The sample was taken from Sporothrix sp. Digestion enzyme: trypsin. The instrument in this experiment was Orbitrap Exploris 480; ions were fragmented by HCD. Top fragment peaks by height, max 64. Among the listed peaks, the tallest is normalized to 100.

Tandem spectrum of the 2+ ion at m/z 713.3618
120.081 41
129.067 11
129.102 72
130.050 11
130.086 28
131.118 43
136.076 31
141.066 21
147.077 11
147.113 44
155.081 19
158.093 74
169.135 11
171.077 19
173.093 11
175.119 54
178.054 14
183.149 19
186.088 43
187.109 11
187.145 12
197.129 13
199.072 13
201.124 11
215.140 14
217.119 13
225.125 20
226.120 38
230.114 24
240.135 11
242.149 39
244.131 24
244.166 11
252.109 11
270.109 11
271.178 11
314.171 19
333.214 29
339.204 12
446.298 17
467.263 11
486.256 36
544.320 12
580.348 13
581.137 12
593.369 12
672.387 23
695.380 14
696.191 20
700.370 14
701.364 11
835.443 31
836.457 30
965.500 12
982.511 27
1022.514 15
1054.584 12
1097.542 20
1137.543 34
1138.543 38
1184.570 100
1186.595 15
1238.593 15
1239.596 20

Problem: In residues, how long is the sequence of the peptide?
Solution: The peptide is 11 residues long.

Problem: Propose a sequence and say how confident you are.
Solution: LQSDFYQQQLR
Assignment confidence: very high, 99%
Next best: none

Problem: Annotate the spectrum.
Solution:
ion	m/z
y1	175.12
y4	544.32
y6	835.44
y7	982.51
y8	1097.54
y9	1184.57
b2	242.15
y1-17	158.09
y2-17	271.18
b2-17	225.13
immonium F	120.08
immonium Y	136.08

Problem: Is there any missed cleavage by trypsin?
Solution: None present.

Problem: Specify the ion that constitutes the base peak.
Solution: The peak at m/z 1184.570 is the ion y9, which here means the last 9 residues (SDFYQQQLR), charge 1+.

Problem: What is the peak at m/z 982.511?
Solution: m/z 982.511 represents y7, namely the last 7 residues (FYQQQLR), charge 1+.